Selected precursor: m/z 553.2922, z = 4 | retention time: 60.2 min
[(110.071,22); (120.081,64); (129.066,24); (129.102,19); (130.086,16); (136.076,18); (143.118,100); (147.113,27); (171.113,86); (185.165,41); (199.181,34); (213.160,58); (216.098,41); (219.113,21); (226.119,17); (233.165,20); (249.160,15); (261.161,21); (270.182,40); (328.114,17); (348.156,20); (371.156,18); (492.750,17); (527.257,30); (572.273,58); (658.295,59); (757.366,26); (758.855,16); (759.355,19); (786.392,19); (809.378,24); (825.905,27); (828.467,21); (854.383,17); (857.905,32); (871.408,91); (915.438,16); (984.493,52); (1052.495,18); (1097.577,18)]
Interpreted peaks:
* 110.071 = immonium H
* 120.081 = immonium F
* 129.102 = y1-H2O+
* 130.086 = y1-NH3+
* 143.118 = a2+
* 147.113 = y1+
* 171.113 = b2+
* 185.165 = int(VL-CO)
* 213.160 = int(VL)
* 233.165 = int(FL-CO)
* 261.161 = int(FL)
* 270.182 = b3+
* 572.273 = y15+++
* 758.855 = y13++
* 759.355 = y13++ 13C
* 786.392 = y7+
* 809.378 = y14++
* 825.905 = y15-CH4SO++
* 857.905 = y15++
* 915.438 = y8+
* 1052.495 = y9+
Proposed peptide: AVVLIPTM[Oxidation]GFLHEGHQSMVK
Reliability: 0.90
Modified residues: oxidation on M8 | Elemental formula: C99H160N26O27S2 | Calculated monoisotopic mass: 2209.1388 Da | Precursor error: +0.4 ppm | Explained intensity: 57% | Bonds covered: 9 of 19 | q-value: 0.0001 | Protein match: Pantothenate synthetase (panC, A0A857DFI1) | Location: 23-42 | Order taken from the database: A1-V2, M8-L11, G14-V19
Another precursor seems to contribute: TNEAFLINVMNHEK/3 at m/z 553.94, with b2+ 216.098, y4+ 527.257, y5+ 658.295, y6+ 757.366, y7+ 871.408, y8+ 984.493, y9+ 1097.577

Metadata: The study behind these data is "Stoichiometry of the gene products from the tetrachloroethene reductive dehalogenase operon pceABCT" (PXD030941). This sample is of Dehalobacter restrictus origin. Cell-free extracts and soluble and membrane fractions from cultures grown on H2 with tetrachloroethene were analysed by discovery shotgun proteomics. These runs guided peptide selection for a targeted, heavy-peptide quantification. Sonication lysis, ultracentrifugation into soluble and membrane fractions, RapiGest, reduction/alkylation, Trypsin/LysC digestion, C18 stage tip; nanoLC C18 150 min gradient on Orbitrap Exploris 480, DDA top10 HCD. Protein digestion was performed with trypsin. Fragmentation was carried out by HCD, with Orbitrap Exploris 480 as the instrument.